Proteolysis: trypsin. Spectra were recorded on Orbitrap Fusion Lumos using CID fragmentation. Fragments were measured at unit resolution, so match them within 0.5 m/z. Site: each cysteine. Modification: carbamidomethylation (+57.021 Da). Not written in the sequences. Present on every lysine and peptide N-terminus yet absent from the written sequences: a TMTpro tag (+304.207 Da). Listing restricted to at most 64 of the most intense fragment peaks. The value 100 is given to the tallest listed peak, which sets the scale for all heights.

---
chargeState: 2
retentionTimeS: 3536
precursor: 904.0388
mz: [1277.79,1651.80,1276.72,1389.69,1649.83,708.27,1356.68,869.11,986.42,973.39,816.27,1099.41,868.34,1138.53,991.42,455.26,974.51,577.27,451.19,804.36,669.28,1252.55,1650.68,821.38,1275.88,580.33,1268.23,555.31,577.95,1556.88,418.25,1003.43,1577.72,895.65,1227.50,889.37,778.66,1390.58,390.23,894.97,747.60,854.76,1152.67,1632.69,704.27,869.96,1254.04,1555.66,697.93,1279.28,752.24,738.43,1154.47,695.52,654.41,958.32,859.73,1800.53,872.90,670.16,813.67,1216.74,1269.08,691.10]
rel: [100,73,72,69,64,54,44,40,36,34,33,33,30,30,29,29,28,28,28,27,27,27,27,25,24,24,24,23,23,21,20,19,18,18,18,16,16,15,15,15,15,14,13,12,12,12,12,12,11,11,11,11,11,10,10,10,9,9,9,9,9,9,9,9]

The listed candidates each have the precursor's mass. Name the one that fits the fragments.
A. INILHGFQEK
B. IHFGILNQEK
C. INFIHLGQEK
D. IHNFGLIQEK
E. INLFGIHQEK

D fits best. b and y ions with a match: 11 for A, 12 for B, 10 for C, 17 for D and 11 for E.

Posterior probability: 99%
Marked peaks:
390.23  a(1)
418.25  b(1)
451.19  y(1)
555.31  b(2)
580.33  y(2)
669.28  b(3)
670.16  b(3) M+1
695.52  y(9) 2+
708.27  y(3)
804.36  y(4)-NH3
816.27  b(4)
821.38  y(4)
894.97  prec-H2O 2+
986.42  b(6)
991.42  y(6)
1099.41  b(7)
1138.53  y(7)
1227.50  b(8)
1252.55  y(8)
1356.68  b(9)
1389.69  y(9)
1390.58  y(9) M+1